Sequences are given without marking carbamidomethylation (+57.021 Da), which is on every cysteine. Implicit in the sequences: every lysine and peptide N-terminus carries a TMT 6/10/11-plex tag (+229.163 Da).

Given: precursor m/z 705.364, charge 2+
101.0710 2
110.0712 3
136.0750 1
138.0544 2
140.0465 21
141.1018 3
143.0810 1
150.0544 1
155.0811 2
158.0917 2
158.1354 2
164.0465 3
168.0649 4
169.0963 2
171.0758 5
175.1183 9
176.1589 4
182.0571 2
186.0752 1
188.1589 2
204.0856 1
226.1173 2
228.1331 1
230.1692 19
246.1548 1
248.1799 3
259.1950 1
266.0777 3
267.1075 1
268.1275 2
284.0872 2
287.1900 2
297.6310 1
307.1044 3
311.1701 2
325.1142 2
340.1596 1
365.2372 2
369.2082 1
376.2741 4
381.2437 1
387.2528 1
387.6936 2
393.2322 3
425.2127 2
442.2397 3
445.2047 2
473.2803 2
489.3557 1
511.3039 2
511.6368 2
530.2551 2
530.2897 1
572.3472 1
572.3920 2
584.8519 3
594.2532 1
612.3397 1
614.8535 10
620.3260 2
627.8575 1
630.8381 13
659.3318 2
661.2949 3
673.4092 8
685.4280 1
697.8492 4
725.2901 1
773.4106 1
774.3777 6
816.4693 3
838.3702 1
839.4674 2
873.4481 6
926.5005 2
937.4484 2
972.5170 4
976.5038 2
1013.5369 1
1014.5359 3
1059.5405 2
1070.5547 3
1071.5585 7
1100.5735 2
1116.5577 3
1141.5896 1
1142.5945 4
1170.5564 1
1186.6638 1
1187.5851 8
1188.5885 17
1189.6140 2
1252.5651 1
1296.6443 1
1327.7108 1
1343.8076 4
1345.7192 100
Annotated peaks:
175.12 → y1 +R
246.15 → y2 +A
473.28 → y4 +VQ
572.35 → y5 +V
685.43 → y6 +I
816.47 → y7 +M
976.50 → y8 +C
287.19 → b1 +G
594.25 → b3 +M[Oxidation]C
725.29 → b4 +M
838.37 → b5 +I
937.45 → b6 +V
158.09 → y1-NH3
1059.54 → y9-CH4SO
530.26 → b3-CH4SO
661.29 → b4-CH4SO
774.38 → b5-CH4SO
873.45 → b6-CH4SO
972.52 → b7-CH4SO
1100.57 → b8-CH4SO
259.20 → a1
101.07 → imm Q
230.17 → tag ion
Best hit: GM[Oxidation]CMIVVQAR
Reliability: 0.90
Theoretical neutral mass: 1408.7192 Da; Intensity explained: 20%; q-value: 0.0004

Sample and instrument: The specimen is from Nematostella vectensis. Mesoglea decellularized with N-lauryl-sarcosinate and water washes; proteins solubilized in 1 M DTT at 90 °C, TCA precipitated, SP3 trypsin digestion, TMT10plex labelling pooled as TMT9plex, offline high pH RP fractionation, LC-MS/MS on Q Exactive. The protease here was trypsin. Measured on Q Exactive.